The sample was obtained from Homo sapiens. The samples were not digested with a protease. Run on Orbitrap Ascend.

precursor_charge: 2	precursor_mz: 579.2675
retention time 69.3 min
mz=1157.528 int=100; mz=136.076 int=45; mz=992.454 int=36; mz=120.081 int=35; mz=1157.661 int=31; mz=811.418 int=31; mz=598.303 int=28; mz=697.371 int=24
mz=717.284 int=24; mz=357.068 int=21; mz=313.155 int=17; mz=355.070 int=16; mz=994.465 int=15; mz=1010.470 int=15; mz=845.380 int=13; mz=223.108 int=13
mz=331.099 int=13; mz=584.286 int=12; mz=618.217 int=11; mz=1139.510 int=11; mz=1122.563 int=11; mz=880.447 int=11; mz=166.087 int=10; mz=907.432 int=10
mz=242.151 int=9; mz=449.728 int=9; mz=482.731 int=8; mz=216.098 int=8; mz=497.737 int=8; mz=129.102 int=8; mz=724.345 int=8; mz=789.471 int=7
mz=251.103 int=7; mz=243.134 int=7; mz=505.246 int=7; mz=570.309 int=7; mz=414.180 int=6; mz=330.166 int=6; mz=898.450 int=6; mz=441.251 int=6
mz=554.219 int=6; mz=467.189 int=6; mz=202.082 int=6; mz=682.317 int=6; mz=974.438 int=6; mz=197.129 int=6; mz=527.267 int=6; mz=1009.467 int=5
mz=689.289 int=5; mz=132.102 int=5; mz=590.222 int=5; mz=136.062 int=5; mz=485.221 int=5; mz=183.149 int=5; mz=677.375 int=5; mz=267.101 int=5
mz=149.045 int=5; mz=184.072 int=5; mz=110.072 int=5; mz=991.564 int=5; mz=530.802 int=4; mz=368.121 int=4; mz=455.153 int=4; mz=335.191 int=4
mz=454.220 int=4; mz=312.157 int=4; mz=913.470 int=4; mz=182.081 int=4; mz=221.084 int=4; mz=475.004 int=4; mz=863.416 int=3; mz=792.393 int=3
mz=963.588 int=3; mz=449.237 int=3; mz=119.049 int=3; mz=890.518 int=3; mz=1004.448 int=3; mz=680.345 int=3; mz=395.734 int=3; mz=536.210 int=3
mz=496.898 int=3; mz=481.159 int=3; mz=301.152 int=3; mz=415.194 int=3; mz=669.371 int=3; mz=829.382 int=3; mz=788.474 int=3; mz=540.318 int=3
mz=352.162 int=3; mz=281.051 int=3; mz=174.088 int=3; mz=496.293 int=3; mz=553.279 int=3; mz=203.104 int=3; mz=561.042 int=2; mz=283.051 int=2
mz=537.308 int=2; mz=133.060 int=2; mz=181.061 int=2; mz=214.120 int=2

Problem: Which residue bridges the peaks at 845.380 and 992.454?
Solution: Gap of 147.074 observed, consistent with residue mass 147.068 for phenylalanine (F).

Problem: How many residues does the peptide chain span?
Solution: 9 residues in total.

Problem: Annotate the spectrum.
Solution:
y1 166.087
y2 313.155
y3 441.251
y4 540.318
y5 677.375
y7 907.432
y7++ 454.220
y8 994.465
y8++ 497.737
b2 251.103
b4 481.159
b5 618.217
b6 717.284
b7 845.380
b8 992.454
b8-H2O 974.438
a2 223.108
a5 590.222
a6 689.289
precursor 1157.528
internal DHV 352.162
internal DDH 368.121
internal SDDH 455.153
internal DDHV 467.189
Imm-H 110.072
Imm-F 120.081
Imm-Y 136.076

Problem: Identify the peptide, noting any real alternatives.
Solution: YSDDHVKFF [confident, 99%]

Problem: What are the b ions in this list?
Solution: b2, b4, b5, b6, b7 and b8.